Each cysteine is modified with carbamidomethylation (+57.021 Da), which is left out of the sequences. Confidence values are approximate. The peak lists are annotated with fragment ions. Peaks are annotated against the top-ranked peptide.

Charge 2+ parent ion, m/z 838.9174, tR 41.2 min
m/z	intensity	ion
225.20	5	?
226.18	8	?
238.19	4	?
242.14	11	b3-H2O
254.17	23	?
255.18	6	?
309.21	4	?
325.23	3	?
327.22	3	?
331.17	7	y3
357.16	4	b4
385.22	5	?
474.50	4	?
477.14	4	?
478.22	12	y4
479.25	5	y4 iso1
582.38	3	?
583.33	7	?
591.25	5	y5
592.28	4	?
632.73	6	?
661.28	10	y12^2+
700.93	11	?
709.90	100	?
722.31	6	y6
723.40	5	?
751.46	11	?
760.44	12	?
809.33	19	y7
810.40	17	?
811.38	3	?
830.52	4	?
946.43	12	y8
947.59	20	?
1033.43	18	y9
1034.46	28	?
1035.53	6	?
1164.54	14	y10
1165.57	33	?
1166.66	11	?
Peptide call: ASTPGVMSHSMIFGVR
Reliability: 99%
Competing matches: none
Chemical formula: C72H117N21O21S2; Calculated mass: 1675.8174 Da; Precursor mass error: +1.7 ppm; Bond coverage: 9 of 15; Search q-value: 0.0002; Protein: D-aminopeptidase (dppA, P26902); Residues: 107-122; Taxon: Bacillus subtilis; Residues whose order the peaks leave open: A1-P4, G5-V6, G14-R16

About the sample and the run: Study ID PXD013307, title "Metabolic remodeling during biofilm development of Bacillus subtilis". The biological source of the sample is Bacillus subtilis subsp. subtilis NCIB 3610 = ATCC 6051 = DSM 10. The sample: strain: NCIB 3610; material: pellicle biofilm cells; time: 32 h. Protease used: trypsin. Acquired with HCD fragmentation. Low-resolution MS/MS; allow 0.5 m/z on fragment masses.